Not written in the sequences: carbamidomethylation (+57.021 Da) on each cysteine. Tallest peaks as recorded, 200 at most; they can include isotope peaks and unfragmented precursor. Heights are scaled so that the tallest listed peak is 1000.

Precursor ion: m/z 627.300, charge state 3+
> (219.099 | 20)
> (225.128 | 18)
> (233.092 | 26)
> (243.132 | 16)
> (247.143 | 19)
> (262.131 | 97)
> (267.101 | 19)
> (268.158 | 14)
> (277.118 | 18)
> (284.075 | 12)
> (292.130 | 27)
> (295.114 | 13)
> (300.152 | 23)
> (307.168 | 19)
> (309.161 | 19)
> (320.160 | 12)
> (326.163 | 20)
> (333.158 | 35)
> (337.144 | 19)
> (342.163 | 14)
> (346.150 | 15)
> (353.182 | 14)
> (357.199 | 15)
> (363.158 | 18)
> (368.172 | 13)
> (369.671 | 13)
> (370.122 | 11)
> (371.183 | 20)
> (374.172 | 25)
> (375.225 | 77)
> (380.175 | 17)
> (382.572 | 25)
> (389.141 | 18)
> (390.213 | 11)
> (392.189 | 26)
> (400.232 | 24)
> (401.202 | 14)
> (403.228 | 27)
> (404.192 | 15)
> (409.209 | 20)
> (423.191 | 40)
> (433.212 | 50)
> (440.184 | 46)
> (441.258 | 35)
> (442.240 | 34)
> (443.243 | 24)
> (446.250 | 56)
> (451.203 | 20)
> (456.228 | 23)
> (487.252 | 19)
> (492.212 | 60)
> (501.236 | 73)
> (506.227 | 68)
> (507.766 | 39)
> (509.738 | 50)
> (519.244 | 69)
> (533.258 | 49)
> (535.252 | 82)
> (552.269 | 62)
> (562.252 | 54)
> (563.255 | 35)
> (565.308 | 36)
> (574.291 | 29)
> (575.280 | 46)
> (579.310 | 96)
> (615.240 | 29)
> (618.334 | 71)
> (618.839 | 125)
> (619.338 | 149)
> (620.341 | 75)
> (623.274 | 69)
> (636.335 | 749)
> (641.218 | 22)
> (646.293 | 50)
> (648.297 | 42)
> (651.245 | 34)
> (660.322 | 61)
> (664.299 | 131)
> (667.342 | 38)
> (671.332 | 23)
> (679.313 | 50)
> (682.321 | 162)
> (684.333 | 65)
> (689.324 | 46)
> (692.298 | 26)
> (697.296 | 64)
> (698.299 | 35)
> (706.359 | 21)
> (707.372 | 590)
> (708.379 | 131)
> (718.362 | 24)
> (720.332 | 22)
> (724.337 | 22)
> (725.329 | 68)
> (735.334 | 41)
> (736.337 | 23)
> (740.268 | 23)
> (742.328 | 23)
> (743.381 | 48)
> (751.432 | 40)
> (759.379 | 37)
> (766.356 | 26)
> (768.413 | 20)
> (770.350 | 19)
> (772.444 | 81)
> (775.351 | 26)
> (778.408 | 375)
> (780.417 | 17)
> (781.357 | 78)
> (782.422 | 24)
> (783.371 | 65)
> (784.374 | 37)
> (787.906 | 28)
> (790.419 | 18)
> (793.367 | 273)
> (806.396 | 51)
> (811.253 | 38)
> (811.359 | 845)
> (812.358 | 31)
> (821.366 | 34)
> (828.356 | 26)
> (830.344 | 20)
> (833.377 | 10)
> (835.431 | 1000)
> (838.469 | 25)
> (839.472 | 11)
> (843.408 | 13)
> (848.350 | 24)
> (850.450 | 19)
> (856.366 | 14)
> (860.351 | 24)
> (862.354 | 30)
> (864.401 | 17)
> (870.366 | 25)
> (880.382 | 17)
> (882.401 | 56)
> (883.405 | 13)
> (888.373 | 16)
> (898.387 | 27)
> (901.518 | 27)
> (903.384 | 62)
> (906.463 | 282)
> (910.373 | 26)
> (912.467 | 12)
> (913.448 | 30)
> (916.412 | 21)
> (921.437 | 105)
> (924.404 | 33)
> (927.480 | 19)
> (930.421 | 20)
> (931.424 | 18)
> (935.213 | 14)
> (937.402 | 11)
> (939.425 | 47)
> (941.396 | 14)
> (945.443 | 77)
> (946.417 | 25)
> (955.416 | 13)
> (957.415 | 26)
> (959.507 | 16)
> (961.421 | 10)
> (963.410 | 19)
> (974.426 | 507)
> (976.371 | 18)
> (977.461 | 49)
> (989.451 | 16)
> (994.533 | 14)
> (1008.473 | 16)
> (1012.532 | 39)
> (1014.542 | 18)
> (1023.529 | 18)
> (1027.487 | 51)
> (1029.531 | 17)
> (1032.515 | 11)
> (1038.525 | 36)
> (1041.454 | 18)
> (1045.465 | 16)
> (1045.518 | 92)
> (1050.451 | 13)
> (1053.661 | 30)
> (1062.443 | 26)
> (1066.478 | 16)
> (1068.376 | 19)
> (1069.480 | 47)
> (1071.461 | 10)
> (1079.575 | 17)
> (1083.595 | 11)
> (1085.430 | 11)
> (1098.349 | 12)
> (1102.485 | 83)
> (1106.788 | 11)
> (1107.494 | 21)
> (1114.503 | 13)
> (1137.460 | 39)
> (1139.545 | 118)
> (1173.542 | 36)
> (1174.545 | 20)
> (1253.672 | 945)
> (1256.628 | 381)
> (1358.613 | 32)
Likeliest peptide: NKEYFEYAGAAGGFIDK
Reliability: 99%
PTMs: none; Formula: C87H122N20O27; Calculated monoisotopic mass: 1878.8788 Da; Matched intensity: 42%; Cleavages seen: 11 of 16; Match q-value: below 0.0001; Protein match: dTDP-Rha--alpha-D-GlcNAc-pyrophosphate polyprenol alpha-3-L-rhamnosyltransferase (BKM63_17740, A0A1J7BQ36); Organism: Flavobacterium johnsoniae; Observed mass: 1878.878 Da; Stretches of unproven order: N1-Y4, I15-K17
Marked peaks:
ion	m/z
y3	375.225
y5	579.310
y6	636.335
y7	707.372
y8	778.408
y9	835.431
y10	906.463
b4	535.252
b5	682.321
b6	811.359
b7	974.426
b8	1045.465
b9	1102.485
b13	1358.613
y9-H2O++	409.209
a6	783.371
internal FE	277.118
internal YAG	292.130
internal AGGF	333.158
internal EYF	440.184
y7 M+1	708.379
a6 M+1	784.374
b6 M+1	812.358

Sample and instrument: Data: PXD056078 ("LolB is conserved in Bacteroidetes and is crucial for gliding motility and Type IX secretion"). The analysed material came from Flavobacterium johnsoniae. Digested with trypsin. Spectrometer: timsTOF Pro.